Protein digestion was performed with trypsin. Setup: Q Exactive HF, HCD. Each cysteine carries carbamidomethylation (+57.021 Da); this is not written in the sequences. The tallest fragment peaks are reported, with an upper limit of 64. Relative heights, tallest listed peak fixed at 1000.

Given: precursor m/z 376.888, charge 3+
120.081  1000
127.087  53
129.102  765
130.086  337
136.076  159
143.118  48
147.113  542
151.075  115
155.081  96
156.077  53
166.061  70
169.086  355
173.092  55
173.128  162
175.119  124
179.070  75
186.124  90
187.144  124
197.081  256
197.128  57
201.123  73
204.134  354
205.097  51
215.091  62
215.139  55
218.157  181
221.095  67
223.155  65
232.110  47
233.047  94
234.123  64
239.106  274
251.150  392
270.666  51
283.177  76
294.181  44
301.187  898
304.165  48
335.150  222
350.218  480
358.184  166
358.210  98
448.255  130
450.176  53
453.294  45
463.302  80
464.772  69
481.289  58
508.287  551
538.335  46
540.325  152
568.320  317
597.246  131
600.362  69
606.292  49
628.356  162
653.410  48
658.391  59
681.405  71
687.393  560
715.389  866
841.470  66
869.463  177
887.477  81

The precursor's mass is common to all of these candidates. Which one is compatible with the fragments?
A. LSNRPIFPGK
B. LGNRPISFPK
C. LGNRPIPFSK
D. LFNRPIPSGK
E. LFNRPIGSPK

LSNRPIFPGK, labeled A. Ion types: b and y; matched: 10 for A, 2 for B, 3 for C, 4 for D and 3 for E.

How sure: 99%
Ion assignments: 147.11 is y1, 204.13 is y2, 301.19 is y3, 448.26 is y4, 658.39 is y6, 464.77 is y8++, 508.29 is y9++, 201.12 is b2, 568.32 is b5, 681.41 is b6, 129.10 is y1-H2O, 130.09 is y1-NH3, 186.12 is y2-H2O, 283.18 is y3-H2O, 173.13 is a2, 540.33 is a5, 653.41 is a6, 358.18 is int SNR, 358.21 is int PIF, 481.29 is int NRPI, 120.08 is imm F